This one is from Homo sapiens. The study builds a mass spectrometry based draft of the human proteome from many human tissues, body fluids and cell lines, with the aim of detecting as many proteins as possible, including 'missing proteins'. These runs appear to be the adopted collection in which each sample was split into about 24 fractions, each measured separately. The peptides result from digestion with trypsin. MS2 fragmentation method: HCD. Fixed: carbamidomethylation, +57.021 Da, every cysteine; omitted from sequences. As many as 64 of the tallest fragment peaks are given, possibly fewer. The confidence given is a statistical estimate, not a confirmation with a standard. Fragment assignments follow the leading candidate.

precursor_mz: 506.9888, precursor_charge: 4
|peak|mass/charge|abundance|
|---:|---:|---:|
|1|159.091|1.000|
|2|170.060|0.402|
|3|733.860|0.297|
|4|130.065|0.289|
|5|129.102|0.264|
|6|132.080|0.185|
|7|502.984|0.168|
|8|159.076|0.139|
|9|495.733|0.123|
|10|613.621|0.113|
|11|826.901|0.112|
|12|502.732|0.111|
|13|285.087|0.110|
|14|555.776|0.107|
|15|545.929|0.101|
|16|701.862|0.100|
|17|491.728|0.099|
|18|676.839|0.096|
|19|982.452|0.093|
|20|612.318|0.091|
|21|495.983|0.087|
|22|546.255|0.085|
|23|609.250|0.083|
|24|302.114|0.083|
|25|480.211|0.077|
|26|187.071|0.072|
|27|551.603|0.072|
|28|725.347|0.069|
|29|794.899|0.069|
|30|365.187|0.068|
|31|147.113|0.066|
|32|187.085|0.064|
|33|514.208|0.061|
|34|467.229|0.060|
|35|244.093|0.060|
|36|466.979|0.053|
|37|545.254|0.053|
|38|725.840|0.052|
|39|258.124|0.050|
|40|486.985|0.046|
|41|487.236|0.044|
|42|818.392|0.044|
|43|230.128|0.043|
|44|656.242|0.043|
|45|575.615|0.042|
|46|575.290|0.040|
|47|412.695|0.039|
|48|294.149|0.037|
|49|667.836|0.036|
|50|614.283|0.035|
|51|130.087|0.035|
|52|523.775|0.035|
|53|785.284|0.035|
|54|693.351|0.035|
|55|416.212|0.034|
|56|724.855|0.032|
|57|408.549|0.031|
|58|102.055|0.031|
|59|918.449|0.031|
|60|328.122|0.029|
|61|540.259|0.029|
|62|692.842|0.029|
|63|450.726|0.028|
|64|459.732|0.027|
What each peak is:
- imm. W, 159.091
- y13 2+, 733.860
- y1-H2O, 129.102
- p-NH3 4+ 13C, 502.984
- int(GT), 159.076
- y16 3+, 613.621
- y14 2+, 826.901
- p-NH3 4+, 502.732
- y10 2+, 555.776
- y13-CH4SO 2+, 701.862
- y9 2+, 491.728
- y12 2+, 676.839
- y9, 982.452
- y11 2+, 612.318
- y5, 609.250
- b2, 302.114
- y4, 480.211
- int(DA), 187.071
- y14 3+, 551.603
- y13-NH3 2+, 725.347
- y14-CH4SO 2+, 794.899
- y3, 365.187
- y1, 147.113
- int(NE), 244.093
- y5-CH4SO, 545.254
- int(AW), 258.124
- y14-NH3 2+, 818.392
- int(AW-CO), 230.128
- b5-NH3, 656.242
- y7 2+, 412.695
- y2, 294.149
- y12-H2O 2+, 667.836
- y1-NH3, 130.087
- y10-CH4SO 2+, 523.775
- b6-NH3, 785.284
- y4-CH4SO, 416.212
- y13-H2O 2+, 724.855
- y11 3+, 408.549
- imm. E, 102.055
- y9-CH4SO, 918.449
- y9-CH4SO 2+, 459.732
Peptide call: WDAWNELKGTSKEDAM(+15.99)K
Estimated probability: 0.99
PTMs: oxidation on M16 | Molecular formula: C88H133N23O30S | Error: -2.4 ppm | Species: Homo sapiens | Precursor neutral mass: 2023.926 Da